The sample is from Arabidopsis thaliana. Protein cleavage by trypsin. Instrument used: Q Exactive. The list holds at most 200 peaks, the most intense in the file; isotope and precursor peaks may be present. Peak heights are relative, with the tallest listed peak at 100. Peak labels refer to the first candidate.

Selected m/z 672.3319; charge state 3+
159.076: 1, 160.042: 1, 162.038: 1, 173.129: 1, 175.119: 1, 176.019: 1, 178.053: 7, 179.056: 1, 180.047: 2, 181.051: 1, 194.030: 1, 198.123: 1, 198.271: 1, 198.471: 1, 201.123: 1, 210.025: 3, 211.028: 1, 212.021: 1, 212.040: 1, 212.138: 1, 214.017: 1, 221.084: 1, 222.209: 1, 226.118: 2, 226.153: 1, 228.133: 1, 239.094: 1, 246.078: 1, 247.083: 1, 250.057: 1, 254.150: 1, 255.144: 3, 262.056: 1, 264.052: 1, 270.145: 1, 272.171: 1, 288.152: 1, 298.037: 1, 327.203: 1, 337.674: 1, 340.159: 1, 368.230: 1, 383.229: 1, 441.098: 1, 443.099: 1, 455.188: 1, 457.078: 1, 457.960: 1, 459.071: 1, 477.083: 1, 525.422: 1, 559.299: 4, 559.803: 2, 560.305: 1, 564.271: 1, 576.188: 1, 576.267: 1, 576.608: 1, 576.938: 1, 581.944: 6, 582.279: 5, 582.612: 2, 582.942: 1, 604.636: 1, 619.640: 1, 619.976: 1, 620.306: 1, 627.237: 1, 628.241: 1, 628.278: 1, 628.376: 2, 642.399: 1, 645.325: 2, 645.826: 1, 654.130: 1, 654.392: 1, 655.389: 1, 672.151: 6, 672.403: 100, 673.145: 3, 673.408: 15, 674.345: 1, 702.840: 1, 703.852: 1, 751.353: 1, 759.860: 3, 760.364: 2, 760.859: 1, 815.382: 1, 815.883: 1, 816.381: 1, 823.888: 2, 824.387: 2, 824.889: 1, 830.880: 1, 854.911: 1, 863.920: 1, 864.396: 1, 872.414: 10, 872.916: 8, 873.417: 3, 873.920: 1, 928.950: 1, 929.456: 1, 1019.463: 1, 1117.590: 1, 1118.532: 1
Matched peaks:
ion	m/z
b(2)	159.076
y(1)	175.119
b(3)-H2O	254.150
y(6)(2+)	337.674
PQN internal	340.159
PQND internal	455.188
y(10)(2+)	559.299
y(10)(2+) isotope	559.803
y(10)(2+) 2nd isotope	560.305
y(16)(3+)	581.944
y(16)(3+) isotope	582.279
y(16)(3+) 2nd isotope	582.612
y(16)(3+) 3rd isotope	582.942
y(17)(3+)	619.640
y(17)(3+) isotope	619.976
y(17)(3+) 2nd isotope	620.306
PQNDGD internal	627.237
PQNDGD internal isotope	628.241
y(12)(2+)	645.325
y(12)(2+) isotope	645.826
y(6)	674.345
y(13)(2+)	702.840
y(14)-NH3(2+)	751.353
y(14)(2+)	759.860
y(14)(2+) isotope	760.364
y(14)(2+) 2nd isotope	760.859
y(15)-NH3(2+)	815.382
y(15)-NH3(2+) isotope	815.883
y(15)-NH3(2+) 2nd isotope	816.381
y(15)(2+)	823.888
y(15)(2+) isotope	824.387
y(15)(2+) 2nd isotope	824.889
y(16)(2+)	872.414
y(16)(2+) isotope	872.916
y(16)(2+) 2nd isotope	873.417
y(16)(2+) 3rd isotope	873.920
y(17)(2+)	928.950
y(17)(2+) isotope	929.456
y(10)	1117.590
Assignment: ASLPQNDGDSRLSPAETTR
Probability: 0.99
Modified residues: none
Share of listed intensity explained: 29%
Bond coverage: 9 of 18
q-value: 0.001